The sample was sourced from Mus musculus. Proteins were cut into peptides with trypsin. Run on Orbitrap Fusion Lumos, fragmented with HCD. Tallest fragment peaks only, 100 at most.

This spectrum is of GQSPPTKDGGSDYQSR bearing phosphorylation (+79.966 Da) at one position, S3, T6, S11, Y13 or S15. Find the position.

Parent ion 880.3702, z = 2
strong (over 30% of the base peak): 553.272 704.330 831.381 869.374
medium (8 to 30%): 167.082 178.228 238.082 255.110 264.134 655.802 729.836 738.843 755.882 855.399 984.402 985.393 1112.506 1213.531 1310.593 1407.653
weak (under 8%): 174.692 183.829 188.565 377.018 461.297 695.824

Localization to S3 is in line with y12^2 at 655.802, y13^2 at 704.330 and y12 at 1310.593; localization to T6 is not. Looking at y13^2 at 704.330, y8 at 869.374 and y12 at 1310.593, the match is with S3, not with S11. For y4 at 553.272, y13^2 at 704.330 and y8 at 869.374, S3 gives a match and placement on Y13 gives none. Site: S3. Peptide: GQS(+79.97)PPTKDGGSDYQSR.

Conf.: high
Ions assigned: 255.110 -> b3-H3PO4, 553.272 -> y4, 655.802 -> y12^2, 704.330 -> y13^2, 738.843 -> y14-H3PO4^2, 831.381 -> parent-H3PO4^2, 869.374 -> y8, 984.402 -> y9, 1112.506 -> y10, 1213.531 -> y11, 1310.593 -> y12, 1407.653 -> y13